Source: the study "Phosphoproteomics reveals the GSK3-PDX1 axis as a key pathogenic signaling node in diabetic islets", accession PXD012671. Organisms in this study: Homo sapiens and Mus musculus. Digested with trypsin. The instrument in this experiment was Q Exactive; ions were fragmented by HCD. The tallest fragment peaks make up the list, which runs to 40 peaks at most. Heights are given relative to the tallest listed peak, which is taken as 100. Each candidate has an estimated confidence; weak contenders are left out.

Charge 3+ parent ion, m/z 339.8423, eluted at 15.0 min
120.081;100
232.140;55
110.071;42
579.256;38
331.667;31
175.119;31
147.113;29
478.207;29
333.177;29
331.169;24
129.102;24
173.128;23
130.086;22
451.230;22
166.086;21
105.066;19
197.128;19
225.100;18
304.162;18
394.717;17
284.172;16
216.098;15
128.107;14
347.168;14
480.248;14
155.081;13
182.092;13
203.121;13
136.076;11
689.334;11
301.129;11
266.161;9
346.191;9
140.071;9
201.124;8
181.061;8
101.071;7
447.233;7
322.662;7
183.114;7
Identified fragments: 110.071 [H immonium], 147.113 [y(1)], 129.102 [y(1)-H2O], 130.086 [y(1)-NH3], 284.172 [y(2)], 216.098 [b(2)], 136.076 [Y immonium], 689.334 [y(5)], 266.161 [y(2)-H2O], 101.071 [Q immonium], 447.233 [y(3)]
Top candidate: SQLNQYHK
Match probability: 99%
Modified residues: none; Error: +1.1 ppm; Share of listed intensity explained: 24%; Bond coverage: 5 of 7; Protein match: Protein POF1B (POF1B, Q8WVV4); Neutral mass: 1016.505 Da; Order not shown by the fragments: S1-Q2, N4-Q5